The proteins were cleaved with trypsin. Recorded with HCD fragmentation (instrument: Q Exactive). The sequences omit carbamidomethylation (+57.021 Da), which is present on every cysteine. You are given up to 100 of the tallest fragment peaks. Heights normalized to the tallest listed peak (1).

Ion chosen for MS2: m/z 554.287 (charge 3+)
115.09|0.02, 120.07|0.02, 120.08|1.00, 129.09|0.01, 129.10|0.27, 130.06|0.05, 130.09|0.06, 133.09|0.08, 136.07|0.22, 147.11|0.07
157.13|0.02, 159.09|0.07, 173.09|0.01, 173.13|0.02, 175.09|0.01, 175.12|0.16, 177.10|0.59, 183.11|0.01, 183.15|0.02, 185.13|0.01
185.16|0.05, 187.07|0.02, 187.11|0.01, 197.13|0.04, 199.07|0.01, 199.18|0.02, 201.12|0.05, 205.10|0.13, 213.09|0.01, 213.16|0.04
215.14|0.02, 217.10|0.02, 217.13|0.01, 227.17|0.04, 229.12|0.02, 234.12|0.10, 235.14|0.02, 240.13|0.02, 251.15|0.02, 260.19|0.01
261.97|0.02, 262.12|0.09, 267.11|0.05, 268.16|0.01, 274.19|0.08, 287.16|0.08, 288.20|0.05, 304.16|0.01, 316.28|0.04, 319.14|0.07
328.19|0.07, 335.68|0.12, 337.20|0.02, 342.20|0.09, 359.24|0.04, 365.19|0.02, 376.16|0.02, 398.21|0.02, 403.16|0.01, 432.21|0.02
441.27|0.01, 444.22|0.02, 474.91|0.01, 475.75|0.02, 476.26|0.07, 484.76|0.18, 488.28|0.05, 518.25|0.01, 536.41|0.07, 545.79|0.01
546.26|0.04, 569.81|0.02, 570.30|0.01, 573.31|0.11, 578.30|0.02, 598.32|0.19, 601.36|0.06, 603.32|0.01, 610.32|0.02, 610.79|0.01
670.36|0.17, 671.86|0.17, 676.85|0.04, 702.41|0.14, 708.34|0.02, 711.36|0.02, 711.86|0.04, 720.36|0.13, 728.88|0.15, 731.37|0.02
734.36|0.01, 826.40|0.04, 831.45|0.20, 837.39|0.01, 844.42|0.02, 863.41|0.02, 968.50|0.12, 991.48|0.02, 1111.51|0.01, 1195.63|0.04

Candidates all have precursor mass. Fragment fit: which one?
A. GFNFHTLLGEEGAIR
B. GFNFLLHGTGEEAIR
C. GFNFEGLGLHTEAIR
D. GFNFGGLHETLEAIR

GFNFGGLHETLEAIR, candidate D.

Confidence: confident
Assigned peaks: imm(F) = 120.08, a2+ = 177.10, y7+ = 831.45, y11++ = 598.32, y8++ = 484.76, y12++ = 671.86, y1+ = 175.12, y13++ = 728.88, y6+ = 702.41, y13-NH3++ = 720.36, b2+ = 205.10, y8+ = 968.50, int(FN-CO) = 234.12, int(FN) = 262.12, b3+ = 319.14, y5+ = 601.36, int(HE) = 267.11, y2+ = 288.20, y4+ = 488.28, y3+ = 359.24, y11+ = 1195.63, int(TL-H2O) = 197.13, int(GGLH) = 365.19, int(LH) = 251.15, y8-H2O++ = 475.75, y10++ = 569.81, int(NFGG) = 376.16, int(TL) = 215.14, int(AI-CO) = 157.13, int(AI) = 185.13